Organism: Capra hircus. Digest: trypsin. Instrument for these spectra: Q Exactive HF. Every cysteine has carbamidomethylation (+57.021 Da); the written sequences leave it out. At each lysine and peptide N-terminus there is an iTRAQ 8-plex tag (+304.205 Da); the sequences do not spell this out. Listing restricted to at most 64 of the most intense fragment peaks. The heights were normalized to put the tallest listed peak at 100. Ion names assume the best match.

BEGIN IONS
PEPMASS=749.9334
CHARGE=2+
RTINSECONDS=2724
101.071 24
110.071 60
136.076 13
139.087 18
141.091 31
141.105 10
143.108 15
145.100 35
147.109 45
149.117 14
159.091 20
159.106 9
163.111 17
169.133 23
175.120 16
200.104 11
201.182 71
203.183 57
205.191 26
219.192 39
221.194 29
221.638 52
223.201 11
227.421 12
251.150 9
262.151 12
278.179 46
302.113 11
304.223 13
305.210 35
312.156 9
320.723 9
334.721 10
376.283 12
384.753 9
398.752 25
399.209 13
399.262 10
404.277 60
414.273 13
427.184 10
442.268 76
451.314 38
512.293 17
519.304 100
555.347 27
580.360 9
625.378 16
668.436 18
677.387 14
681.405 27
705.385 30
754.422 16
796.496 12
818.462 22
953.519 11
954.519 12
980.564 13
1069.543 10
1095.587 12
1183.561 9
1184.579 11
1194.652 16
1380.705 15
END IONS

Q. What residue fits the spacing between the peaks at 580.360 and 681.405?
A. Observed difference: 101.045. Matching residue: threonine (T). Residue mass: 101.048.

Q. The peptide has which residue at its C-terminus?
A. Lysine (K).

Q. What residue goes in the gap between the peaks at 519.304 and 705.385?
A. The two peaks differ by 186.081; this matches tryptophan (W), residue mass 186.079.

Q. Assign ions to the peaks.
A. 159.091: imm. W, 305.210: tag ion, 376.283: a1, 404.277: b1, 451.314: y1, 519.304: b2, 580.360: y2, 677.387: a3, 681.405: y3, 705.385: b3, 818.462: b4, 980.564: y5, 1095.587: y6

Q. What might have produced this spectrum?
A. VDWLTEK (99%)

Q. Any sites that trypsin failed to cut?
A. The peptide contains none.

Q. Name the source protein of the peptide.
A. RNA helicase (A0A8C2NJ50), residues 285 to 291 (not unique: other genes encoding it, 11).